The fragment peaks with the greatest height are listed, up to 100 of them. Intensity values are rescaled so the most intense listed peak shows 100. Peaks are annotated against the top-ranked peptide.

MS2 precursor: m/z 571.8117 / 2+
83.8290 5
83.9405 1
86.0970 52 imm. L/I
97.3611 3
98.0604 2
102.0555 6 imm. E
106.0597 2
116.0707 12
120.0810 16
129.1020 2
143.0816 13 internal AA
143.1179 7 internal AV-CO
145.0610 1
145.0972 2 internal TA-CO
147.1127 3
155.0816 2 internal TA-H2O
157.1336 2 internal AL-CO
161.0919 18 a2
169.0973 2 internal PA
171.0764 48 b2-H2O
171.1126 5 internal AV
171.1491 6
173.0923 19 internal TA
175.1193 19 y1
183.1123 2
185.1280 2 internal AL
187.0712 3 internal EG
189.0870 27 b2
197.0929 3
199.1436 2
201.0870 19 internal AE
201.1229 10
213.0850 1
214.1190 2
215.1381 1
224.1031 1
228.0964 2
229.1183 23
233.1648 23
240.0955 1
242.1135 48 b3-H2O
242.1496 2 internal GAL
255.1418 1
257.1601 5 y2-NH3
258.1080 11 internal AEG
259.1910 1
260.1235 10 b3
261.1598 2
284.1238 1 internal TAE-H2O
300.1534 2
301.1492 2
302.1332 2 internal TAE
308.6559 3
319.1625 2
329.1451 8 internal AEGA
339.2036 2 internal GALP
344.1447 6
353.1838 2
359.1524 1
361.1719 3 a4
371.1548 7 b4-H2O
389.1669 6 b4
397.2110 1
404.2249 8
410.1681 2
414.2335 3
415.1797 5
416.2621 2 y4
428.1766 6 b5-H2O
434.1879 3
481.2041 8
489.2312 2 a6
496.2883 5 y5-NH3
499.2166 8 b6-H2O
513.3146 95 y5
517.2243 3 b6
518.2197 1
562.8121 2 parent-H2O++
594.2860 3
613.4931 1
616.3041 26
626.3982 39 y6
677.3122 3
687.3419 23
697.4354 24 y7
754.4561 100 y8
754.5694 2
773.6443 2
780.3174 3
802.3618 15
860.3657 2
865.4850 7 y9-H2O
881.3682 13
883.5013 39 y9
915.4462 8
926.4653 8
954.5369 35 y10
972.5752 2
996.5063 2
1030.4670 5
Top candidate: STAEGALPAAVR
Certainty: 99%
Chemical formula: C48H83N15O17
Monoisotopic mass: 1141.6091 Da
Share of listed intensity explained: 71%
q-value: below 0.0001
Source protein: Sarcosine oxidase, alpha subunit family (Pden_0515, A1AZD3)
Residues: 353-364
Observed mass: 1141.609 Da
Order not fixed by the main ion series: S1-T2, A9-V11

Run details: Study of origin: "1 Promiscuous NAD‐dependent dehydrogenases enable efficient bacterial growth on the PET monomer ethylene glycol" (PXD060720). The sample analysed here came from Paracoccus denitrificans SD1. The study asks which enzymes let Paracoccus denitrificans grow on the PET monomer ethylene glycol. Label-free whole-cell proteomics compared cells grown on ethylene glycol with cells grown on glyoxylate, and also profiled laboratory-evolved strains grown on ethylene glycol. Recorded for this sample: material: cells. Proteins were cut into peptides with trypsin. Instrument = Orbitrap Exploris 480; fragmentation = HCD.